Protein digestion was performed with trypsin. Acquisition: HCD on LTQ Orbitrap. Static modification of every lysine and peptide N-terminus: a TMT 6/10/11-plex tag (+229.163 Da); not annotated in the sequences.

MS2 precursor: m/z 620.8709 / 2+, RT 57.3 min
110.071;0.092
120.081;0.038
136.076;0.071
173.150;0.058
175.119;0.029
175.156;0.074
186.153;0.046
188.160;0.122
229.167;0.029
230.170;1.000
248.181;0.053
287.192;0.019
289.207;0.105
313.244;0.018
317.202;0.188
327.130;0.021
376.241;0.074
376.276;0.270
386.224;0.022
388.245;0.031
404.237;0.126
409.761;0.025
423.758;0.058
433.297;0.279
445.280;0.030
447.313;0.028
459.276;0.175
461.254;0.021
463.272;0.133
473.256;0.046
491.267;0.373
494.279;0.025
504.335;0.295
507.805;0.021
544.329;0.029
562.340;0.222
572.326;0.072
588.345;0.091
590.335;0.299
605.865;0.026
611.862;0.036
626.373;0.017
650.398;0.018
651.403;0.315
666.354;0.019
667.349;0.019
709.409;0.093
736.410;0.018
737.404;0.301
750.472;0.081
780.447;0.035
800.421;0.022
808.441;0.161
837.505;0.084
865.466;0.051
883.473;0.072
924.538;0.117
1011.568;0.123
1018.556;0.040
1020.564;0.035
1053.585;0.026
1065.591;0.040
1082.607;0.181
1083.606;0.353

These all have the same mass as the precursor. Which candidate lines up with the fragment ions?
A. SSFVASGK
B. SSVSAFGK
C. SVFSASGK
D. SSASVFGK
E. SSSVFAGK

Result: E, SSSVFAGK. b and y ions matched to peaks: 8 for A, 10 for B, 6 for C, 8 for D and 14 for E.

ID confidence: 0.99
Labelled peaks: 120.08 [immonium F], 230.17 [tag ion], 289.21 [a1], 317.20 [b1], 376.24 [a2], 376.28 [y1], 386.22 [b2-H2O], 404.24 [b2], 433.30 [y2], 463.27 [a3], 473.26 [b3-H2O], 491.27 [b3], 504.34 [y3], 562.34 [a4], 572.33 [b4-H2O], 590.34 [b4], 611.86 [precursor-H2O^2], 651.40 [y4], 709.41 [a5], 737.40 [b5], 750.47 [y5], 780.45 [a6], 808.44 [b6], 837.51 [y6], 865.47 [b7], 924.54 [y7]